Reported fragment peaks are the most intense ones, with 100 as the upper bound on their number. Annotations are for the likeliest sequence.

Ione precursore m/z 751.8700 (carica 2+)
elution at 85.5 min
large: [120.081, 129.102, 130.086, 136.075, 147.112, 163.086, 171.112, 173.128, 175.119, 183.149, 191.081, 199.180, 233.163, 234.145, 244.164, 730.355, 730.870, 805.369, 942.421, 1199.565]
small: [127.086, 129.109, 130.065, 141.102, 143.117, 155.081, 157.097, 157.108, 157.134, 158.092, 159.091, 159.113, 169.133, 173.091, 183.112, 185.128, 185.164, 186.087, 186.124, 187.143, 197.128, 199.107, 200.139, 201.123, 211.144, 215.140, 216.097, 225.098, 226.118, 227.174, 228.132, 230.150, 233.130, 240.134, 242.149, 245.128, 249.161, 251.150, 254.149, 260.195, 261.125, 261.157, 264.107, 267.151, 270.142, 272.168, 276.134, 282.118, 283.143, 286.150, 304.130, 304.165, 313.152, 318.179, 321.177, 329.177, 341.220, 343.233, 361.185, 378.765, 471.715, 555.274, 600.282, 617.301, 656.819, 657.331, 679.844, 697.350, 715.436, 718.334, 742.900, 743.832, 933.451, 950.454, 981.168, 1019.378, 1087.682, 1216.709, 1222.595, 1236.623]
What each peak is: 147.112: y1+; 234.145: y2+; 321.177: y3+; 555.274: y5+; 718.334: y6+; 805.369: y7+; 942.421: y8+; 471.715: y8++; 1199.565: y11+; 600.282: y11++; 656.819: y12++; 191.081: b1+; 304.165: b2+; 361.185: b3+; 129.102: y1-H2O+; 130.086: y1-NH3+; 286.150: b2-H2O+; 163.086: a1+; 120.081: immonium F; 136.075: immonium Y
Match: [+43.0058]-FIGSLHSYSFSSK
How sure: 90%
Other possibilities: nothing close
Molecular formula: C69H99N17O21; Precursor error: +3.5 ppm; Share of listed intensity explained: 42%; Cleavages seen: 10 of 12; Species: Homo sapiens; Precursor neutral mass: 1501.725 Da

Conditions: The material is from Homo sapiens. Conditions of this sample: run type: fraction series; strain: HEK293; material: cells; dose: 1 mg peptide; fraction: 06. Protein digestion was performed with trypsin. Peptides were fragmented with HCD.